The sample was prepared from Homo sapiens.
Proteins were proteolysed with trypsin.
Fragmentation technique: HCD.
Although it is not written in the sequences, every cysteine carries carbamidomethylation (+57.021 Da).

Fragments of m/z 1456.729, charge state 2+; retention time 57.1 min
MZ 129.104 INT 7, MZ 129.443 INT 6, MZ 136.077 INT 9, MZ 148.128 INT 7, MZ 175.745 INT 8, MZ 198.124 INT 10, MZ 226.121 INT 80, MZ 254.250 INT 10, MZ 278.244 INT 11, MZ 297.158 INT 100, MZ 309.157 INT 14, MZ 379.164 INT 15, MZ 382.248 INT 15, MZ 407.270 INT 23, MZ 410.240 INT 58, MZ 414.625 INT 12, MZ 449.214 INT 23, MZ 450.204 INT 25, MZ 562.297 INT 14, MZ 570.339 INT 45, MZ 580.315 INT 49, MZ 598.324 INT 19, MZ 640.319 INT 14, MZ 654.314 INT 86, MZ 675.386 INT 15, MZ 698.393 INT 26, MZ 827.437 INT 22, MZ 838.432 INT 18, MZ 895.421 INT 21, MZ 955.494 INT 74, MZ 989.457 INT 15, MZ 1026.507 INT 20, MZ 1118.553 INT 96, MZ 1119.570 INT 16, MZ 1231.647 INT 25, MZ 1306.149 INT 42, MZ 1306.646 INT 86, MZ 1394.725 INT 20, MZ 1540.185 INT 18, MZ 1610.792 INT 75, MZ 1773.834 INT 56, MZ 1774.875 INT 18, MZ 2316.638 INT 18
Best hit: ISTPQALEDALYSEYLYQEQYFIK (0.99)
Modified residues: none | Molecular formula: C136H198N28O43 | Theoretical neutral mass: 2911.4168 Da | Intensity explained: 77% | Bond coverage: 13 of 23 | Measured neutral mass: 2911.443 Da
Explained peaks: 407.270 [y3], 570.339 [y4], 698.393 [y5], 827.437 [y6], 955.494 [y7], 1118.553 [y8], 1231.647 [y9], 1394.725 [y10], 1610.792 [y12], 1773.834 [y13], 1306.149 [y21^2], 598.324 [b6], 1026.507 [b10], 129.104 [y1-H2O], 580.315 [b6-H2O], 198.124 [internal-PQ-CO], 226.121 [internal-PQ], 297.158 [internal-PQA], 410.240 [internal-PQAL], 654.314 [internal-PQALED], 136.077 [immonium Y], 1306.646 [y21^2 iso1]